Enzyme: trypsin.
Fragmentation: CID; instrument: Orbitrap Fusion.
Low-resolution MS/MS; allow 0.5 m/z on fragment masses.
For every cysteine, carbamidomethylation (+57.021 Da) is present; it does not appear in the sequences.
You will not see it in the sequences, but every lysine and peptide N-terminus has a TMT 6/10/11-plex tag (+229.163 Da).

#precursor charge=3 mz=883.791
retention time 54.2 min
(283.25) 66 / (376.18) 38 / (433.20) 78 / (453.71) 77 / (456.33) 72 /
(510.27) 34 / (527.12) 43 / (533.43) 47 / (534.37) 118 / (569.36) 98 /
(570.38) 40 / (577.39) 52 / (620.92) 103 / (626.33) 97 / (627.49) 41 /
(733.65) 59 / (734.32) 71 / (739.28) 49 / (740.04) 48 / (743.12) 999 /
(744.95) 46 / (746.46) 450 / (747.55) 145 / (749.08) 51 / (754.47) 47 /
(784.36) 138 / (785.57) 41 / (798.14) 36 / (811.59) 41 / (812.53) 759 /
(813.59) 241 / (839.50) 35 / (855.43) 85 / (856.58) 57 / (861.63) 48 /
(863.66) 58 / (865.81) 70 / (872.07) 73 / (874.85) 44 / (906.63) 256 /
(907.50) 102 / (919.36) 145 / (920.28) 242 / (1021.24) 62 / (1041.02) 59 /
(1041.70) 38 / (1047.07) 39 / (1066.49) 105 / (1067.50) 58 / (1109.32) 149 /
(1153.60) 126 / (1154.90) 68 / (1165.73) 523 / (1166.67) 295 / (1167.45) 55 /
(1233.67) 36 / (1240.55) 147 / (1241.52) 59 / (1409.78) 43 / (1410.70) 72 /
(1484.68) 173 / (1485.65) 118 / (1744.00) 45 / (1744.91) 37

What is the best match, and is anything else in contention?
LLLGWAPGQPFSSCCPDTGK 0.99

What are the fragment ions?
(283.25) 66 none / (376.18) 38 y1 / (433.20) 78 y2 / (453.71) 77 y6^2+ / (456.33) 72 b2 /
(510.27) 34 none / (527.12) 43 none / (533.43) 47 none / (534.37) 118 y3 / (569.36) 98 b3 /
(570.38) 40 b3 13C / (577.39) 52 y8^2+ / (620.92) 103 y9^2+ / (626.33) 97 b4 / (627.49) 41 b4 13C /
(733.65) 59 none / (734.32) 71 none / (739.28) 49 none / (740.04) 48 none / (743.12) 999 y11^2+ /
(744.95) 46 none / (746.46) 450 y5 / (747.55) 145 y5 13C / (749.08) 51 b12^2+ / (754.47) 47 none /
(784.36) 138 none / (785.57) 41 none / (798.14) 36 none / (811.59) 41 none / (812.53) 759 b5 /
(813.59) 241 b5 13C / (839.50) 35 none / (855.43) 85 none / (856.58) 57 none / (861.63) 48 none /
(863.66) 58 b14-H2O^2+ / (865.81) 70 none / (872.07) 73 none / (874.85) 44 none / (906.63) 256 y6 /
(907.50) 102 y6 13C / (919.36) 145 y15^2+ / (920.28) 242 none / (1021.24) 62 none / (1041.02) 59 y17^2+ /
(1041.70) 38 none / (1047.07) 39 none / (1066.49) 105 y7 / (1067.50) 58 y7 13C / (1109.32) 149 b18^2+ /
(1153.60) 126 y8 / (1154.90) 68 none / (1165.73) 523 b9 / (1166.67) 295 b9 13C / (1167.45) 55 none /
(1233.67) 36 none / (1240.55) 147 y9 / (1241.52) 59 y9 13C / (1409.78) 43 b11 / (1410.70) 72 none /
(1484.68) 173 y11 / (1485.65) 118 y11 13C / (1744.00) 45 b14 / (1744.91) 37 b14 13C

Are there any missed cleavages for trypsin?
There are none.

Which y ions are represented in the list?
y1, y2, y3, y5, y6, y7, y8, y9, y11, y15 and y17.

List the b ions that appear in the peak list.
b2, b3, b4, b5, b9, b11, b12, b14 and b18.

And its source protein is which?
2-(3-amino-3-carboxypropyl)histidine synthase subunit 2 (DPH2, Q9BQC3), residues 237 to 256.